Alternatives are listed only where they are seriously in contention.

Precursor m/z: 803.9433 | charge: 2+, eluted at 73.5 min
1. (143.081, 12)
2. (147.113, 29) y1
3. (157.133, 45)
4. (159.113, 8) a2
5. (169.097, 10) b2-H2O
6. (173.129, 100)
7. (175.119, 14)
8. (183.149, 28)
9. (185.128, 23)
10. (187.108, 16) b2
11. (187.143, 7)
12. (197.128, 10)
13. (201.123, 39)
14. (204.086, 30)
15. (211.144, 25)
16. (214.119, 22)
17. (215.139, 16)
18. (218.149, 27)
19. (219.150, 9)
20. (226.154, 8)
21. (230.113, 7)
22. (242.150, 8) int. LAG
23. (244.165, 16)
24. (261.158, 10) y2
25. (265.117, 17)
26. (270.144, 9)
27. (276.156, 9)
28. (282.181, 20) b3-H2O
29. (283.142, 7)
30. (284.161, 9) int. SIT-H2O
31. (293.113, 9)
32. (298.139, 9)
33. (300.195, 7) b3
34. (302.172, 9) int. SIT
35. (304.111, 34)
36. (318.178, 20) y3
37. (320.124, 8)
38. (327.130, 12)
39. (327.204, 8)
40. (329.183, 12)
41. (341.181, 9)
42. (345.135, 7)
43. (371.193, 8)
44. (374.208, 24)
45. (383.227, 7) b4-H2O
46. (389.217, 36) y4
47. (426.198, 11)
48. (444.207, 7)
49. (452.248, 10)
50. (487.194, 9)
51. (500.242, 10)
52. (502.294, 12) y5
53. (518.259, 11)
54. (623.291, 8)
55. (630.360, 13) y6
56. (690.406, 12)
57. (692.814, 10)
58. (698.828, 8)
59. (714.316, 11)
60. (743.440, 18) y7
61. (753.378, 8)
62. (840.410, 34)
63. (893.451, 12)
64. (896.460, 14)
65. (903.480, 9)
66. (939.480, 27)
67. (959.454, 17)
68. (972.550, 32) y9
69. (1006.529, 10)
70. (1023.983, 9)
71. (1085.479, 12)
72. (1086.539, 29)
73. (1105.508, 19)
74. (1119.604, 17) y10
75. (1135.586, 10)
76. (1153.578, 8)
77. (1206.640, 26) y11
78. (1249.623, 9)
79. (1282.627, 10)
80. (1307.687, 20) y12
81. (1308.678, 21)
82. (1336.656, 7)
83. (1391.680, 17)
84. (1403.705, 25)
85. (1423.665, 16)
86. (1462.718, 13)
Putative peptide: VSITSFTQLQLAGNK
Estimated confidence: high
Alternative assignments: none
Elemental formula: C71H119N19O23 | Precursor mass error: -0.4 ppm | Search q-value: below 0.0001 | Observed mass: 1605.872 Da | Order not fixed by the main ion series: V1-S2, T7-Q8
Another precursor seems to contribute: AAALEFLNRFEEAK, 2+, precursor 804.92. Ions: b2 143.081, b3 214.119, y2 218.149, b4 327.204, y7 893.451, y8 1006.529

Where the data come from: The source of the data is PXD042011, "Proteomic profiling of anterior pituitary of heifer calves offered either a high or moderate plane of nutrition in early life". The sample was obtained from Bos taurus. Recorded for this sample: material: anterior pituitary; time: 21 weeks of age. Protein digestion was performed with trypsin. Fragment spectra were generated by HCD and measured on Q Exactive HF.